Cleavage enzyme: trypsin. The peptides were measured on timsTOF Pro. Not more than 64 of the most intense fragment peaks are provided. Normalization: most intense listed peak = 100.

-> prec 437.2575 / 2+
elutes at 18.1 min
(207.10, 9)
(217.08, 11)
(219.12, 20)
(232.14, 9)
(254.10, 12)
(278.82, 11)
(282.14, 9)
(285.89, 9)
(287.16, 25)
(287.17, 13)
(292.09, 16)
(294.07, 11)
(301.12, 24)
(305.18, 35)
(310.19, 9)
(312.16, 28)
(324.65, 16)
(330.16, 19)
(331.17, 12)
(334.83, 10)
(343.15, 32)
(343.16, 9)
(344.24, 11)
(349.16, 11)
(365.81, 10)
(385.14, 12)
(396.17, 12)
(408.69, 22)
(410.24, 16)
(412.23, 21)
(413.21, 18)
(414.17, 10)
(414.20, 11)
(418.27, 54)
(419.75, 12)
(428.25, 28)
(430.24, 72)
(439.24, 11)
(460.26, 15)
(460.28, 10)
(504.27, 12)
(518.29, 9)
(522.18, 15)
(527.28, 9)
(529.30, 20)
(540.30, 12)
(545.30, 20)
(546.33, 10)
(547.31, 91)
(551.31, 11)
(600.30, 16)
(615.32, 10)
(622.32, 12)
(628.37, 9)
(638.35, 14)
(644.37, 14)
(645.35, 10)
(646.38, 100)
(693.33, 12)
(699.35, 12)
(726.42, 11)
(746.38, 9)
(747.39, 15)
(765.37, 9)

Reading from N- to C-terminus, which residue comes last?
Lysine (K)

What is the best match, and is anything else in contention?
QVVELSAK, probability 98%

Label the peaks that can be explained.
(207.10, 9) ?
(217.08, 11) ?
(219.12, 20) ?
(232.14, 9) ?
(254.10, 12) ?
(278.82, 11) ?
(282.14, 9) ?
(285.89, 9) ?
(287.16, 25) ?
(287.17, 13) y3-H2O
(292.09, 16) ?
(294.07, 11) ?
(301.12, 24) ?
(305.18, 35) y3
(310.19, 9) ?
(312.16, 28) ?
(324.65, 16) ?
(330.16, 19) ?
(331.17, 12) ?
(334.83, 10) ?
(343.15, 32) ?
(343.16, 9) ?
(344.24, 11) ?
(349.16, 11) ?
(365.81, 10) ?
(385.14, 12) ?
(396.17, 12) ?
(408.69, 22) ?
(410.24, 16) ?
(412.23, 21) ?
(413.21, 18) ?
(414.17, 10) ?
(414.20, 11) ?
(418.27, 54) y4
(419.75, 12) ?
(428.25, 28) parent-H2O++
(430.24, 72) ?
(439.24, 11) ?
(460.26, 15) ?
(460.28, 10) ?
(504.27, 12) ?
(518.29, 9) ?
(522.18, 15) ?
(527.28, 9) ?
(529.30, 20) y5-H2O
(540.30, 12) ?
(545.30, 20) ?
(546.33, 10) ?
(547.31, 91) y5
(551.31, 11) ?
(600.30, 16) ?
(615.32, 10) ?
(622.32, 12) ?
(628.37, 9) y6-H2O
(638.35, 14) b6-H2O
(644.37, 14) ?
(645.35, 10) ?
(646.38, 100) y6
(693.33, 12) ?
(699.35, 12) ?
(726.42, 11) ?
(746.38, 9) ?
(747.39, 15) ?
(765.37, 9) ?

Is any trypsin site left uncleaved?
There are none.

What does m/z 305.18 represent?
Ion: y3. m/z: 305.18. Corresponds to the last 3 residues (SAK), charge 1+.

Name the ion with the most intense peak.
The peak at m/z 646.38 comes from y6, that is, the last 6 residues (VELSAK), charge 1+.